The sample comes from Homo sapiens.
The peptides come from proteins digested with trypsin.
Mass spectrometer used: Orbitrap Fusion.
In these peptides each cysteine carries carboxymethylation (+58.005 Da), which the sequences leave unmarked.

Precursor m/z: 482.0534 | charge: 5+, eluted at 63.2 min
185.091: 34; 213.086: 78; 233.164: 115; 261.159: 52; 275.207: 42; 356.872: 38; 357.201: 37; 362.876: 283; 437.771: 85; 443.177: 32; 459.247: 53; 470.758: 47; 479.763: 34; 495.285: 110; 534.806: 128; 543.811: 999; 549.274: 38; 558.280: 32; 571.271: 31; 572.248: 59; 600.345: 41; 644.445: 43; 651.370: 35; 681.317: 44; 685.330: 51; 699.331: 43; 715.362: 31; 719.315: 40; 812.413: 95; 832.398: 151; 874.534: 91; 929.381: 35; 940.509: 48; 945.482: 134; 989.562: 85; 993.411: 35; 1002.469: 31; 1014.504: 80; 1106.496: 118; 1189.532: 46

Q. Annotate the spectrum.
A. 275.21 y(2) +KK, 644.45 y(5) +KQI, 874.53 y(7) +TE, 437.77 y(7)++, 989.56 y(8) +D, 495.29 y(8)++, 543.81 y(9)++ +P, 362.88 y(9)+++, 261.16 b(2) +LF, 832.40 b(7), 945.48 b(8) +I, 1106.50 b(9) +C, 534.81 y(9)-H2O++, 1014.50 y(17)-NH3++, 1189.53 b(10)-H2O, 233.16 a(2), 185.09 PD-CO internal, 213.09 PD internal, 443.18 PDTE internal, 571.27 PDTEK internal, 699.33 PDTEKQ internal

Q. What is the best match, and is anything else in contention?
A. LFTFHADICTLPDTEKQIKK (confident)

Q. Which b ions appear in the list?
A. b2, b7, b8 and b9.

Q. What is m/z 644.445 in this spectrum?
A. That's y(5) at m/z 644.445, in other words the last 5 residues (KQIKK), charge 1+.